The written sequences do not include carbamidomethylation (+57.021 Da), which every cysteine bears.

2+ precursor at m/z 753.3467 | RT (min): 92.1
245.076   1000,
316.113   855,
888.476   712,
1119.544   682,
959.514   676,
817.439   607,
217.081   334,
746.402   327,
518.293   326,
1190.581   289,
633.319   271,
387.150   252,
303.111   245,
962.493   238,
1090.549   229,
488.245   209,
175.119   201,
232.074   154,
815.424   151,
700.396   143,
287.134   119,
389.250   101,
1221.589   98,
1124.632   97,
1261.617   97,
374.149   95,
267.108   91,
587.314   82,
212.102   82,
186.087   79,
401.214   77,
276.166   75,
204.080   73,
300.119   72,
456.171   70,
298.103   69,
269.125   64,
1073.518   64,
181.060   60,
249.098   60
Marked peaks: 245.08 [b2], 316.11 [b3], 888.48 [y8], 1119.54 [y10], 959.51 [y9], 817.44 [y7], 217.08 [a2], 746.40 [y6], 518.29 [y4], 1190.58 [y11], 633.32 [y5], 387.15 [b4], 303.11 [internal AAC], 175.12 [y1], 232.07 [internal AC], 389.25 [y3], 1261.62 [y12], 374.15 [internal AACA], 276.17 [y2], 204.08 [internal AC-CO], 298.10 [b3-H2O]
Rank 1: DEAACAAALDELTR (very high)
PTMs: only the fixed ones
Calculated monoisotopic mass: 1504.6828 Da
Mass error: -2.6 ppm
Matched intensity: 78%
Backbone bonds with an ion: 12 of 13
Protein: Methylmalonyl-CoA mutase (SPO1105, Q5LUE9)
Location: 491-504
Neutral mass: 1504.679 Da
Residues whose order the peaks leave open: D1-E2

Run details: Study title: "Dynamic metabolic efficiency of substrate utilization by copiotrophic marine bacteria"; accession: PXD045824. Organisms in this study: Alteromonas macleodii and Ruegeria pomeroyi DSS-3. Experimental condition: strain: DSS-3; material: cells; medium: acetate. Protease for the digest: trypsin. The mass spectrometer was Orbitrap Fusion.